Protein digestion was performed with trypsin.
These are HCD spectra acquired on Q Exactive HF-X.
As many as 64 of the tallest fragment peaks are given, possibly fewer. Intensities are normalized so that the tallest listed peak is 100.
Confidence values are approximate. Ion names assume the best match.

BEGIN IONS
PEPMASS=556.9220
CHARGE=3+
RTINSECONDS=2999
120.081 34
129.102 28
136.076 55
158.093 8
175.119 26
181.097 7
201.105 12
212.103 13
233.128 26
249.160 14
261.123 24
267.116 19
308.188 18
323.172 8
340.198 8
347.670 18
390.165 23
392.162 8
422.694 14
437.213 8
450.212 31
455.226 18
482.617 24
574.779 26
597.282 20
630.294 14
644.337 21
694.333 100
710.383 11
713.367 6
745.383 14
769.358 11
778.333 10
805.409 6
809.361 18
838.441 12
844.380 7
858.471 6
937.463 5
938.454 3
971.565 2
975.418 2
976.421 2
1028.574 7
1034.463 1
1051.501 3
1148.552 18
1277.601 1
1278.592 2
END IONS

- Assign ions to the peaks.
  y1 175.119
y4 450.212
y5 597.282
y6 694.333
y6^2 347.670
y7 809.361
y8 937.463
y9 1051.501
y10 1148.552
y10^2 574.779
y11 1277.601
y13^2 769.358
b3 392.162
b8 975.418
y1-NH3 158.093
y9-NH3 1034.463
y11-H2O^2 630.294
a2 201.105
PN internal 212.103
PY-CO internal 233.128
PY internal 261.123
PNK internal 340.198
PYE internal 390.165
PNKD internal 455.226
imm F 120.081
imm Y 136.076
b8 13C 976.421

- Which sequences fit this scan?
  MPYEPNKDPFSGMR
Est. probability: 99%